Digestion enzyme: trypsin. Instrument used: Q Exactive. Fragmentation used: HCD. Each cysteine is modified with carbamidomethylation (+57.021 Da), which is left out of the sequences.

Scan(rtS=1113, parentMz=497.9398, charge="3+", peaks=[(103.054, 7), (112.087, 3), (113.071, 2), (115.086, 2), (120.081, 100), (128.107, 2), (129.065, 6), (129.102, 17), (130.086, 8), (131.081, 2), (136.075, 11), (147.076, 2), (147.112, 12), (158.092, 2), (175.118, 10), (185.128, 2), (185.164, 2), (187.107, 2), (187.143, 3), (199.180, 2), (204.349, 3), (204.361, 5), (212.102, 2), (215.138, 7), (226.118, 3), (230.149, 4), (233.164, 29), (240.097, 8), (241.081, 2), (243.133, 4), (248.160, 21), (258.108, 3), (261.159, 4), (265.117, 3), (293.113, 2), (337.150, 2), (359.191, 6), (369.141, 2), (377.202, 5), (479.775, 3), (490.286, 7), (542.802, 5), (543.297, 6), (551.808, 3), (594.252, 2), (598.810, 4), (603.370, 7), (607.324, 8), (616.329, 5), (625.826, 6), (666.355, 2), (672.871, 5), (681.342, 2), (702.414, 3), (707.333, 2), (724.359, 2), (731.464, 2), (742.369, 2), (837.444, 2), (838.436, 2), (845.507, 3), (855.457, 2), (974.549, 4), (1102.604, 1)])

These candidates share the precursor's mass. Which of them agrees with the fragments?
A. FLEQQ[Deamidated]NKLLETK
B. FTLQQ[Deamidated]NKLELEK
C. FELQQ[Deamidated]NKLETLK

Choose A, FLEQQ[Deamidated]NKLLETK. Matches among the b and y ions: 13 for A, 3 for B and 9 for C.

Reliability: high
Close rivals: FLEQ[Deamidated]QNKLLETK (very low)
Marked peaks (first sequence): imm F = 120.081; a2 = 233.164; y2 = 248.160; y1-H2O = 129.102; y1 = 147.112; y1-NH3 = 130.086; y10-H2O(2+) = 607.324; int(EQ-H2O) = 240.097; int(LE-CO) = 215.138; y4 = 490.286; y5 = 603.370; y3-H2O = 359.191; y9-NH3(2+) = 543.297; y10(2+) = 616.329; y9-H2O(2+) = 542.802; y3 = 377.202; y11(2+) = 672.871; b2 = 261.159; y2-H2O = 230.149; int(LE) = 243.133; y8 = 974.549; y7 = 845.507; int(EQ) = 258.108; y9(2+) = 551.808; y6 = 731.464; y9 = 1102.604